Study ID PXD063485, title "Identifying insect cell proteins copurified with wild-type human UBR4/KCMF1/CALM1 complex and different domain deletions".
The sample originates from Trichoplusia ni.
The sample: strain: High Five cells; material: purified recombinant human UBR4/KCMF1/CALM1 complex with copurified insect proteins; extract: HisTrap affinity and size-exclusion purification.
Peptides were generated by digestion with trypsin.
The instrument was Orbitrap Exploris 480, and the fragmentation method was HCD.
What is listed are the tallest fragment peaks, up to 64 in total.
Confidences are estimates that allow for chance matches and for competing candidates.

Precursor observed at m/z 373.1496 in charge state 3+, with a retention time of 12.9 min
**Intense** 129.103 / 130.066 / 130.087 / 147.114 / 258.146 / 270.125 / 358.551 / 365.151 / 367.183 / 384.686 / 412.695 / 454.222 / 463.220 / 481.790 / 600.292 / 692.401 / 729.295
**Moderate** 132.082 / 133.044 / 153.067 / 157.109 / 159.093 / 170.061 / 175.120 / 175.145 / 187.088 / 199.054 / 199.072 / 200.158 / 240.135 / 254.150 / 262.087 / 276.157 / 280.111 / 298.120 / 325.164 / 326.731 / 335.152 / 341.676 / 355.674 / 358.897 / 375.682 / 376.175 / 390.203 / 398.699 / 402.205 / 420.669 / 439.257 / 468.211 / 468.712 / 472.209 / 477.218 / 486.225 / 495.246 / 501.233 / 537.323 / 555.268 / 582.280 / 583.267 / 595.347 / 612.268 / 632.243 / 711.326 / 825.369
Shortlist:
- VC[Carbamidomethyl]EPC[Carbamidomethyl]HC[Carbamidomethyl]R | highly likely, 90%
Elemental formula: C42H68N16O14S3
Theoretical neutral mass: 1116.4263 Da
Precursor mass error: +0.6 ppm
Backbone bonds with an ion: 5 of 7
Organism: Trichoplusia ni
Neutral mass: 1116.427 Da
Residues the ladder does not order: V1-E3
Interpreted peaks:
133.044	imm(C(cam))
157.109	y1-H2O+
175.120	y1+
335.152	y2+
365.151	y5++
420.669	y6-H2O++
472.209	y3+
632.243	y4+
729.295	y5+